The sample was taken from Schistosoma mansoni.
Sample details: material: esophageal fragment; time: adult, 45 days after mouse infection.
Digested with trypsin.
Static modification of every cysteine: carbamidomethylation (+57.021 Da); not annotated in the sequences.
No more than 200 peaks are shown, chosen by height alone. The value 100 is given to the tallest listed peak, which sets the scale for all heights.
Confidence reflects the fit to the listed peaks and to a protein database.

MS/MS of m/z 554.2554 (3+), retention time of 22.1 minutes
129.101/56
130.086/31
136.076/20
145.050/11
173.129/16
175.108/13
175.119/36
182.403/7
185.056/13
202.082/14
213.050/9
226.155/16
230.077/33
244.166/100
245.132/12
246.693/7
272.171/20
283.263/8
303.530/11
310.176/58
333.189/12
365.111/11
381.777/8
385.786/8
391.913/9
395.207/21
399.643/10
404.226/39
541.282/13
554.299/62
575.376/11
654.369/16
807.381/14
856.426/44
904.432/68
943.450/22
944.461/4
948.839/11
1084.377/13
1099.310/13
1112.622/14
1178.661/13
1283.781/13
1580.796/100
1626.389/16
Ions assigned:
175.119: y1
333.189: y3
404.226: y4
541.282: y5
654.369: y6
856.426: y8
943.450: y9
230.077: b2
213.050: b2-NH3
202.082: a2
944.461: y9+i
Peptide: DNSTVNSSSDLHAGTR
ID confidence: 0.99
Alternatives: n/a
Elemental formula: C64H105N23O29; Theoretical neutral mass: 1659.7449 Da; Precursor error: -0.3 ppm; Explained intensity: 23%; Protein: Formin binding protein and related proteins (A0A3Q0KHD4); Protein positions: 502-517; Species: Schistosoma mansoni; Order not shown by the fragments: D1-N2, S3-S7, S9-D10, G14-T15